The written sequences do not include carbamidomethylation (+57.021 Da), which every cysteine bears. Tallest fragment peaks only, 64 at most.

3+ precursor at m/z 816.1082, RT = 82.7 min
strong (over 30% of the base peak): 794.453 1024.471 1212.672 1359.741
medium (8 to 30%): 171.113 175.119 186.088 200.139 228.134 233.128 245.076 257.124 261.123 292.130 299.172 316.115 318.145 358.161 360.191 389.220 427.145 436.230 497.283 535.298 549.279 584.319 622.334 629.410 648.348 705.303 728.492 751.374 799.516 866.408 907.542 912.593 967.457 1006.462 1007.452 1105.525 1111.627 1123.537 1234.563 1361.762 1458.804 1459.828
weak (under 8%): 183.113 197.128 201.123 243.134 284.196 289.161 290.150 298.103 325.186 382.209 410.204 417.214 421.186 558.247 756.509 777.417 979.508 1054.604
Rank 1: GILNAAMGPYVFTGFIPLSHNVK (very likely, 90%)
Modifications: none | Calculated mass: 2445.2879 Da | Intensity explained: 40% | Protein: Sushi domain-containing protein (DPMN_100300, A0A9D4LH93) | Position in protein: 411-433 | Species: Dreissena polymorpha | Precursor neutral mass: 2445.303 Da | Order not fixed by the main ion series: G1-I2, N4-Y10, P17-L18, H20-K23
Ion assignments: {"171.113": "b(2)", "257.124": "int NAA", "284.196": "b(3)", "299.172": "int LNA", "318.145": "int GPY", "360.191": "int PYV", "389.220": "y(7)-NH3 2+", "410.204": "int YVF", "417.214": "int GPYV", "497.283": "y(4)", "549.279": "int PLSHN", "584.319": "y(5)", "648.348": "int PLSHNV", "794.453": "y(7)", "907.542": "y(8)", "1054.604": "y(9)", "1111.627": "y(10)", "1212.672": "y(11)", "1359.741": "y(12)", "1458.804": "y(13)"}
Looks chimeric with: EADELFAAGEYQVGTDESVFNR (3+, m/z 816.37): y(1) 175.119, y(2) 289.161, b(3) 316.115, y(3) 436.230, y(4) 535.298, y(5) 622.334, y(6) 751.374, y(9) 1024.471, y(10) 1123.537

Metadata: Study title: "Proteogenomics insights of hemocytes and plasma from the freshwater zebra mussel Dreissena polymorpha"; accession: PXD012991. The material is from Dreissena polymorpha. Proteins run briefly into SDS-PAGE, excised as a single band, trypsin digested; peptides analysed by LC-MS/MS on a Q Exactive HF. Proteolytic enzyme: trypsin.